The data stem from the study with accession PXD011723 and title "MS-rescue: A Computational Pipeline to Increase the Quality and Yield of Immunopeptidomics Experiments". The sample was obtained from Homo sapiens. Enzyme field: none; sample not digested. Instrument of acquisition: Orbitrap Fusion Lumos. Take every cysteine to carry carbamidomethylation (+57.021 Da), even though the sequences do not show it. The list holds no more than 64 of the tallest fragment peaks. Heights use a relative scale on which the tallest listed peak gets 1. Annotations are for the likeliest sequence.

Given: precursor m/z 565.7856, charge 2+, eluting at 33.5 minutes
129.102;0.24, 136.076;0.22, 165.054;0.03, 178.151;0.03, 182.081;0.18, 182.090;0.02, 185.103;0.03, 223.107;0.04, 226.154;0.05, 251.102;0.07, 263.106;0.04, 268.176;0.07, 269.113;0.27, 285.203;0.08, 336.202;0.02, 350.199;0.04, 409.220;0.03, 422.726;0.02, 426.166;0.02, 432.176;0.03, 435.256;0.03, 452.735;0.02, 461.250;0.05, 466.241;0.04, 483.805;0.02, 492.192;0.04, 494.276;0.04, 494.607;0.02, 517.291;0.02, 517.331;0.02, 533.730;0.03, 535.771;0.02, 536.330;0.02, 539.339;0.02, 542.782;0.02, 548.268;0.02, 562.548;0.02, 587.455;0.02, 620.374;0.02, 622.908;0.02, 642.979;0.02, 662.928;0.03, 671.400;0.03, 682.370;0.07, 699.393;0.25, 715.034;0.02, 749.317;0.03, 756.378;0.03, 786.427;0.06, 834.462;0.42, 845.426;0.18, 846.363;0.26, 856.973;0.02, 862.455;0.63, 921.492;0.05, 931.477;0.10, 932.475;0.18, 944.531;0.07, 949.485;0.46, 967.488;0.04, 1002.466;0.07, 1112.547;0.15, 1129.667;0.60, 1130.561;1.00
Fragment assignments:
* 136.076 = immonium Y
* 182.081 = y1
* 251.102 = y2-H2O
* 268.176 = b2-NH3
* 269.113 = y2
* 285.203 = b2
* 350.199 = b6²⁺
* 422.726 = b7-H2O²⁺
* 432.176 = y3
* 466.241 = b8-H2O²⁺
* 536.330 = b5
* 671.400 = a6
* 682.370 = b6-NH3
* 699.393 = b6
* 749.317 = y6
* 834.462 = a7
* 845.426 = b7-NH3
* 846.363 = y7
* 862.455 = b7
* 921.492 = a8
* 931.477 = b8-H2O
* 949.485 = b8
* 1002.466 = y8
* 1130.561 = prec
ID: KRPPGYYSY
Chance of being right: 0.99
Mods: none
Molecular formula: C54H75N13O14
Calculated mass: 1129.5556 Da
Backbone bonds with an ion: 7 of 8
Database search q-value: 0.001
Source protein: Ubiquitin carboxyl-terminal hydrolase 10 (USP10, Q14694)
Residues: 154-162
Organism: Homo sapiens
Order taken from the database: P4-G5